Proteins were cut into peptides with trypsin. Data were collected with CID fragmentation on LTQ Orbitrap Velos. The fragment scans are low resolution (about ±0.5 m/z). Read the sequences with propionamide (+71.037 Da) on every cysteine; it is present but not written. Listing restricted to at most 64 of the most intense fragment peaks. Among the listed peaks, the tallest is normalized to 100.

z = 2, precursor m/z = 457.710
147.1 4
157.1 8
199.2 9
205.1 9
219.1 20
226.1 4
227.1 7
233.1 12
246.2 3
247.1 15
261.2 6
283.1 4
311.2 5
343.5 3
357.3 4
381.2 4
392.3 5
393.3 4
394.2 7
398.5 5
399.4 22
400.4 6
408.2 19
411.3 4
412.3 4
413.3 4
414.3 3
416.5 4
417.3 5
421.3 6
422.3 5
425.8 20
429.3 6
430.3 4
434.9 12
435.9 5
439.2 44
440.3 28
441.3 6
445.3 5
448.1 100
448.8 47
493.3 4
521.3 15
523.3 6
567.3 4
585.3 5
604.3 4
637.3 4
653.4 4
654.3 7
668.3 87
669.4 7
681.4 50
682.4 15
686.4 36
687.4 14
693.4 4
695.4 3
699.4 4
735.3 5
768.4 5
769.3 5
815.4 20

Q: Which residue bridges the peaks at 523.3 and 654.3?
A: The gap equals 131.0 and corresponds to methionine (M), which has a residue mass of 131.0.

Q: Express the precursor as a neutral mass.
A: 913.405 Da, which is the difference m/z − 1.00728 multiplied by 2.

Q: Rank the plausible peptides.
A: VFM(ox)EMNK
ID confidence: 99%

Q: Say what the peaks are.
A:
147.1 y1 +K
261.2 y2 +N
392.3 y3 +M
521.3 y4 +E
668.3 y5 +M(ox)
815.4 y6 +F
408.2 y6++
247.1 b2 +VF
394.2 b3 +M(ox)
523.3 b4 +E
654.3 b5 +M
768.4 b6 +N
399.4 y6-H2O++
219.1 a2
448.8 parent-H2O++
669.4 y5 M+1

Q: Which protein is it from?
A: Xanthine dehydrogenase subunit XdhD,molybdopterin-binding (XdhD, Q188G6), residues 748 to 754.

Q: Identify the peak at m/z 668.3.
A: The ion y5 accounts for m/z 668.3: the last 5 residues (MEMNK), charge 1+.

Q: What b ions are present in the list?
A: b2, b3, b4, b5 and b6.